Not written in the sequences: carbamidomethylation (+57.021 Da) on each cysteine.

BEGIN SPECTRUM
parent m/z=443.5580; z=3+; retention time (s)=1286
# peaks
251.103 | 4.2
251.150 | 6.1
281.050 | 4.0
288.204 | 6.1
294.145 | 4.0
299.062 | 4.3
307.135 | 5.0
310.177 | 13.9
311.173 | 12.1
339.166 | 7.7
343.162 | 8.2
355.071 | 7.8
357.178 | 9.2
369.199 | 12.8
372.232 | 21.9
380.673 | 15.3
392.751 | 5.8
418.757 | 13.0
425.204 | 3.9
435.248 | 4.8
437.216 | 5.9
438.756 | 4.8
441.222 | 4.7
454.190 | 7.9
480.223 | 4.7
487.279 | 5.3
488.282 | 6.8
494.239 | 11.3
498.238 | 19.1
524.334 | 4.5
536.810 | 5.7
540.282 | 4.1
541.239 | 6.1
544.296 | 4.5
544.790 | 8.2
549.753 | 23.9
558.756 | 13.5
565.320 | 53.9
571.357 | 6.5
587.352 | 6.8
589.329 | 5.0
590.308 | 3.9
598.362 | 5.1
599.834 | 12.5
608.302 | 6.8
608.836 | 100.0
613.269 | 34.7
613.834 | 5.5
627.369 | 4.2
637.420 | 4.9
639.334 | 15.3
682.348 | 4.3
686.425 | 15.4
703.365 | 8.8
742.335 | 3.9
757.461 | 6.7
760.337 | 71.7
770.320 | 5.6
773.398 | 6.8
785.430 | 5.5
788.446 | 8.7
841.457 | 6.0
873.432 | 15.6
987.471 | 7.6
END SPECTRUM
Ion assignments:
y6 760.337
y5 613.269
y9-H2O^2 549.753
y4 498.238
y7 873.432
y6^2 380.673
y9^2 558.756
y3 369.199
y8^2 494.239
int(ENI) 357.178
int(VEN) 343.162
int(ENI-H2O) 339.166
y8 987.471
y10^2 608.302
y7^2 437.216
y5^2 307.135
y4-H2O 480.223
y6-H2O 742.335
Peptide call: LVENIFDEHGR 99%
Mods: none | Monoisotopic mass: 1327.6521 Da | Precursor error: +0.1 ppm | Taxon: Myxococcus xanthus | Observed mass: 1327.652 Da

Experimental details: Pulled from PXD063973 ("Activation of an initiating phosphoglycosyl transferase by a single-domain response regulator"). Sample species: Myxococcus xanthus DK 1622. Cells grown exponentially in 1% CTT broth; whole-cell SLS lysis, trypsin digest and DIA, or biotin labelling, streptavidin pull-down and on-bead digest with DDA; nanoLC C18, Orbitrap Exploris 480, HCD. Conditions of this sample: strain: DK1622 background; material: cells. The protein sample was treated with trypsin for digestion. Instrument = Orbitrap Exploris 480; fragmentation = HCD.